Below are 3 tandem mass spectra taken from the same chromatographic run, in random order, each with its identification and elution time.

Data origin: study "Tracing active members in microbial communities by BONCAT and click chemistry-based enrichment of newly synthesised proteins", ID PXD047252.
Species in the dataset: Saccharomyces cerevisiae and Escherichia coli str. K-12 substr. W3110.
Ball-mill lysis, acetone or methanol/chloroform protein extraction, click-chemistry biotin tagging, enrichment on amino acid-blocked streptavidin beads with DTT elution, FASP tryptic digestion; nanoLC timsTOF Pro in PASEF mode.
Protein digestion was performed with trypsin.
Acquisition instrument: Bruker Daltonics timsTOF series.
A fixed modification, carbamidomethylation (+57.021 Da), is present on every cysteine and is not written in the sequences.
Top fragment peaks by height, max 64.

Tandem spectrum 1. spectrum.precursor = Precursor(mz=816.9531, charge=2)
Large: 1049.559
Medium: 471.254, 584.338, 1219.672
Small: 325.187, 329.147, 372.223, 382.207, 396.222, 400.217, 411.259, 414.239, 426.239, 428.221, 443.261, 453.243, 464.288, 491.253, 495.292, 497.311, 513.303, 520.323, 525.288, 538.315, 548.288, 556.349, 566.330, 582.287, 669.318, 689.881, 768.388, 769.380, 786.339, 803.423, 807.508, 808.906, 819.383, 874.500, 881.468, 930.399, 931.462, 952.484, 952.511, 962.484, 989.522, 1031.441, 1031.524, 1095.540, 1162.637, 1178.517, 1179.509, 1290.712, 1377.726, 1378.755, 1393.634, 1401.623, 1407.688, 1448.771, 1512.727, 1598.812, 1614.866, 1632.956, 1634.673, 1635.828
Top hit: AIASAGLPALVSNSFSK
Certainty: 0.99
Fragment ions: 325.187 (b4-18); 396.222 (b5-18); 414.239 (b5); 443.261 (a6); 453.243 (b6-18); 471.254 (b6); 525.288 (y10(2+)); 566.330 (b7-18); 582.287 (y5); 584.338 (b7); 669.318 (y6); 768.388 (y7); 881.468 (y8); 952.511 (y9); 1049.559 (y10); 1162.637 (y11); 1219.672 (y12); 1290.712 (y13); 1377.726 (y14); 1448.771 (y15)
RT: 39.8 min

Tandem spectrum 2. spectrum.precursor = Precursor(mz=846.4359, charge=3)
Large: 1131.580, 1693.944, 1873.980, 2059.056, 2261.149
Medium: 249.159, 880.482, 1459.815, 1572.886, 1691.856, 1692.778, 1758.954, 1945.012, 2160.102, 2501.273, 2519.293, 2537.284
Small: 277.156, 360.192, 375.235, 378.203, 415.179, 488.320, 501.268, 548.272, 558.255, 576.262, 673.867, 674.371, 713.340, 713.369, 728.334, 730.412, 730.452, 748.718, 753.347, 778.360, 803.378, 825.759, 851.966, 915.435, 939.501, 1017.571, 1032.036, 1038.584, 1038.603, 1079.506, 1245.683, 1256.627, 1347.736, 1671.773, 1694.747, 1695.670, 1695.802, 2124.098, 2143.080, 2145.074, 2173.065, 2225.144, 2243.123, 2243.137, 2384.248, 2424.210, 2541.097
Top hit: LYTTNADGELITIDTADNKILSR
Certainty: 0.99
Fragment ions: 249.159 (a2); 277.156 (b2); 360.192 (b3-18); 375.235 (y3); 378.203 (b3); 415.179 (internal DGEL); 488.320 (y4); 576.262 (b5-17); 673.867 (y12(2+)); 674.371 (y12(2+) 13C); 730.412 (y13(2+)); 730.452 (y6); 1017.571 (y9); 1245.683 (y11); 1459.815 (y13); 1572.886 (y14); 1758.954 (y16); 1873.980 (y17); 1945.012 (y18); 2059.056 (y19); 2143.080 (y20-17); 2145.074 (b20-18); 2160.102 (y20); 2243.137 (y21-18); 2261.149 (y21); 2424.210 (y22)
RT: 37.2 min

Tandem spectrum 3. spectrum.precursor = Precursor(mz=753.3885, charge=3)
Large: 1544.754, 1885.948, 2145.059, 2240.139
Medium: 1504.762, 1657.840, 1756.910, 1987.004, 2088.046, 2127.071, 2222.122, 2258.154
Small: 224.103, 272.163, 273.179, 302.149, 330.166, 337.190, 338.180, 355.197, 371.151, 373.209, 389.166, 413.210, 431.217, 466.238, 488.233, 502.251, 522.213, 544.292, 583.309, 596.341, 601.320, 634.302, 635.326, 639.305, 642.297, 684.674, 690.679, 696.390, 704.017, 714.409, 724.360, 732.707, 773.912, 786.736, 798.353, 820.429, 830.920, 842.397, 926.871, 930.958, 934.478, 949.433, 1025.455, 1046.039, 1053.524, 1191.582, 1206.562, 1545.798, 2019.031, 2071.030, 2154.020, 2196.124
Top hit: IGTTEVIPGLAEKWEVSEDGK
Certainty: 0.99
Fragment ions: 272.163 (b3); 330.166 (internal TEV); 355.197 (b4-18); 373.209 (b4); 389.166 (internal GTTE); 431.217 (internal TTEV); 502.251 (b5); 583.309 (b6-18); 596.341 (internal PGLAEK); 601.320 (b6); 634.302 (y6); 639.305 (y11(2+)); 696.390 (b7-18); 714.409 (b7); 724.360 (y13(2+)); 820.429 (y15-18(2+)); 934.478 (y17-18(2+)); 949.433 (y8); 1206.562 (y10); 1544.754 (y14); 1657.840 (y15); 1756.910 (y16); 1885.948 (y17); 1987.004 (y18); 2071.030 (y19-17); 2088.046 (y19); 2127.071 (y20-18); 2145.059 (y20); 2258.154 (p)
RT: 37.3 min